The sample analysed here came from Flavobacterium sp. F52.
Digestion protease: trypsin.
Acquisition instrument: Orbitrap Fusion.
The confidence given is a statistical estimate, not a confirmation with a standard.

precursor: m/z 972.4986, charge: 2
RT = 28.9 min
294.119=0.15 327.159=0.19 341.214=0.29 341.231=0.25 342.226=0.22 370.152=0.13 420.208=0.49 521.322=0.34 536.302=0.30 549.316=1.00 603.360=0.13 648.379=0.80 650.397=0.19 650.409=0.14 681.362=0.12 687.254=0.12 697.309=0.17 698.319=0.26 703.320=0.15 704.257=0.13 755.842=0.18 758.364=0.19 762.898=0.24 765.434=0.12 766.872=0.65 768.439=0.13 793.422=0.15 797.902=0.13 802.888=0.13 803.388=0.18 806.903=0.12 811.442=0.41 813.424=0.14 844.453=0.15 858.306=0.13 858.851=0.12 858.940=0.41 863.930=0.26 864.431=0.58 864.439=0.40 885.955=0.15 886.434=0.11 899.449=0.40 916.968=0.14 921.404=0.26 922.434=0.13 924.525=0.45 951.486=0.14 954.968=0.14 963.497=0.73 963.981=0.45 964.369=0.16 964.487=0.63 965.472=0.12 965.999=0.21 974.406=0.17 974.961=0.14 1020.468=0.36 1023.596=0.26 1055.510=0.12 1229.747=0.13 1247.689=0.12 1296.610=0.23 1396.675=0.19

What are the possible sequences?
- LNLAHVYLVSHNYSDAK | 0.99

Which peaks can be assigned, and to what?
{"549.316": "b5", "648.379": "b6", "963.497": "p-H2O++", "766.872": "y13++", "964.487": "p-NH3++ isotope", "420.208": "y4", "924.525": "b8", "963.981": "p-NH3++", "858.940": "y15++", "811.442": "b7", "899.449": "b16++", "864.439": "b15++ isotope", "1020.468": "y9", "341.214": "b3", "863.930": "b15++", "921.404": "y8", "1023.596": "b9", "762.898": "b13++", "1296.610": "y11", "758.364": "y13-NH3++", "697.309": "y6", "793.422": "b7-H2O", "797.902": "b14-NH3++", "681.362": "b12++", "1247.689": "b11"}

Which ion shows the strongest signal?
The ion b5 gives the peak at m/z 549.316; it corresponds to the first 5 residues (LNLAH), charge 1+.